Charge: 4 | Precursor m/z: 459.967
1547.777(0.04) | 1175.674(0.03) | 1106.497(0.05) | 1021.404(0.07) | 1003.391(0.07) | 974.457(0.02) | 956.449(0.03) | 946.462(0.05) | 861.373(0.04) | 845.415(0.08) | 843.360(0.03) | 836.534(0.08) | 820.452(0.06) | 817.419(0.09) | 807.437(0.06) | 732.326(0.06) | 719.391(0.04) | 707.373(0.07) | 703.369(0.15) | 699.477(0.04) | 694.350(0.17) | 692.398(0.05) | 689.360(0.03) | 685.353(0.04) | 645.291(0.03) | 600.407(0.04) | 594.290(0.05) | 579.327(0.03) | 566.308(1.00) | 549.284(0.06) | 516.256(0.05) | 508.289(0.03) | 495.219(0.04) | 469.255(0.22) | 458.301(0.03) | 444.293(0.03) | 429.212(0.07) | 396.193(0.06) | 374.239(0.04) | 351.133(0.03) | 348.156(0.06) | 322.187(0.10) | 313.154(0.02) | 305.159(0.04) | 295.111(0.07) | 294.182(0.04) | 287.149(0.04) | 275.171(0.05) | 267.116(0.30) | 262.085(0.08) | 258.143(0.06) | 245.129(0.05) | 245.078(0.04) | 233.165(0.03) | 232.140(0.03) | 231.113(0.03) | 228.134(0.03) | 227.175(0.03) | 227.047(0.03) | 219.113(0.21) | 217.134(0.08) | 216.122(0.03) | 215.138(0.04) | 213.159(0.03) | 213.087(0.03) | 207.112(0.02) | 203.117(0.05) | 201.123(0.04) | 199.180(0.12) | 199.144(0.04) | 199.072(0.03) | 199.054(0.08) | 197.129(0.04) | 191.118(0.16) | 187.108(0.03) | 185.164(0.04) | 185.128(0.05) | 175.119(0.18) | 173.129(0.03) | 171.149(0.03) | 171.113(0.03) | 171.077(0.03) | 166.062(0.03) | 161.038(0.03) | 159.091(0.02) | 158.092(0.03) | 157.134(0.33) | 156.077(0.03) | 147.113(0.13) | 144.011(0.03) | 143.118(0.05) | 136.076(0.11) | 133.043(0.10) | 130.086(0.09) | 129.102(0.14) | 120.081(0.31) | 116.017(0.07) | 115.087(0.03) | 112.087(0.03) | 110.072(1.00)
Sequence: C(+57.02)EFRPDESIHPFFR [very strong, 99%]
Molecular formula: C83H117N23O23S; Share of listed intensity explained: 46%; Bonds covered: 7 of 13; Neutral mass: 1835.839 Da; Order not fixed by the main ion series: C1-E2, F3-S8
Matched peaks: 110.072 -> immonium H; 566.308 -> y4; 120.081 -> immonium F; 469.255 -> y3; 175.119 -> y1; 703.369 -> y5; 133.043 -> a1; 322.187 -> y2; 217.134 -> internal PF-CO; 262.085 -> a2; 1003.391 -> b8-H2O; 1021.404 -> b8; 549.284 -> y4-NH3; 245.129 -> internal PF; 516.256 -> internal FRPD; 305.159 -> y2-NH3; 201.123 -> internal SI; 245.078 -> internal DE; 1547.777 -> y12; 158.092 -> y1-NH3; 173.129 -> internal SI-CO; 112.087 -> immonium R-NH3; 213.087 -> internal PD

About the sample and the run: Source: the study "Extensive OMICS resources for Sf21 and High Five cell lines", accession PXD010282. The study covers Spodoptera frugiperda and Trichoplusia ni. Sample conditions: strain: Sf21; material: cells; extract: tryptic peptides, high pH reversed-phase prefractionated; method: MaxQuant Andromeda peak list, HCD FTMS. Proteins were digested with trypsin. Processing: isotope clusters collapsed and converted to charge 1; other peaks left as measured.